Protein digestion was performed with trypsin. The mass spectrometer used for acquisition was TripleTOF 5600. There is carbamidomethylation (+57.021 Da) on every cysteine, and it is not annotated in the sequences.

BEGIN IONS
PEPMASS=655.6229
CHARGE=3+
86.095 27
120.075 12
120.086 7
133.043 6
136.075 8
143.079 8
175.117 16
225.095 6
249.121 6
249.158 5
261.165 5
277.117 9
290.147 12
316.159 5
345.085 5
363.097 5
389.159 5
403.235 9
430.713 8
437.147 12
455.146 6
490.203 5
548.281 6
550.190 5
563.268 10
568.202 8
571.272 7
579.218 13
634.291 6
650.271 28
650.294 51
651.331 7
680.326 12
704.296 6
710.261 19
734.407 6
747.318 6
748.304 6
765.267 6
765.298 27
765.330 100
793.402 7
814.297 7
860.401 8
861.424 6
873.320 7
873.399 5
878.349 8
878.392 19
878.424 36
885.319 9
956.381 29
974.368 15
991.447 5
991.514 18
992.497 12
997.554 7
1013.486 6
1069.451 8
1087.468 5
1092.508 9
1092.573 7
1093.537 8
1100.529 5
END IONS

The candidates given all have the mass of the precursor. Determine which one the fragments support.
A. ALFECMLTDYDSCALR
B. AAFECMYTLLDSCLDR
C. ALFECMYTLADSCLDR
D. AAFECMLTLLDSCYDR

Option B. Per candidate, the matched b and y ions number 1 for A, 13 for B, 6 for C and 5 for D.

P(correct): 99%
Interpreted peaks:
immonium L/I	86.095
immonium C(cam)	133.043
immonium Y	136.075
b2	143.079
y1	175.117
FE-CO internal	249.121
FE internal	277.117
b3	290.147
DSC-H2O internal	345.085
DSC internal	363.097
y3	403.235
FEC internal	437.147
y4	563.268
b5	579.218
y5	650.294
b6	710.261
y6-H2O	747.318
y6-NH3	748.304
y6	765.330
y7-H2O	860.401
b7	873.320
y7	878.392
b8-H2O	956.381
b8	974.368
b9-H2O	1069.451
b9	1087.468
y9	1092.508